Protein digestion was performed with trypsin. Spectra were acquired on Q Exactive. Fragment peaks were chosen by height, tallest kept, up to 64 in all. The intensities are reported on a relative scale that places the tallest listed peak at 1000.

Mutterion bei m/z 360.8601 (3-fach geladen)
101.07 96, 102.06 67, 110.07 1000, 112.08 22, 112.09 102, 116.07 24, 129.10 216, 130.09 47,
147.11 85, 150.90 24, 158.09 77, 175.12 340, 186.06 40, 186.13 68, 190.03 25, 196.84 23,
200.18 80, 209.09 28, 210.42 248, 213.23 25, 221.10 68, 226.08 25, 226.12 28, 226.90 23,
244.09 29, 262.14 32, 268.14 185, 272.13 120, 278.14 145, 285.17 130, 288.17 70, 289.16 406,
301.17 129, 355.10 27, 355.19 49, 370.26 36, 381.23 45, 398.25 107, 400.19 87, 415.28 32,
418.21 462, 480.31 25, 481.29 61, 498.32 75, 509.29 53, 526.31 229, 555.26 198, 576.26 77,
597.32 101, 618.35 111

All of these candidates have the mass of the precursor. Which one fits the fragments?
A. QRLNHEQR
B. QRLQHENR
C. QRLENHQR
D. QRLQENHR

Option: B; peptide: QRLQHENR. The counts of b and y ions that match are 3 for A, 8 for B, 3 for C and 6 for D.

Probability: 99%
Ion assignments: 101.07 is a1, 102.06 is E immonium, 110.07 is H immonium, 112.09 is R-NH3 immonium, 158.09 is y1-NH3, 175.12 is y1, 226.08 is internal EN-H2O, 244.09 is internal EN, 268.14 is b2-NH3, 272.13 is y2-NH3, 278.14 is y4²⁺, 285.17 is b2, 289.16 is y2, 355.19 is prec-NH3³⁺, 370.26 is a3, 381.23 is b3-NH3, 398.25 is b3, 400.19 is y3-H2O, 418.21 is y3, 498.32 is a4, 509.29 is b4-NH3, 526.31 is b4, 555.26 is y4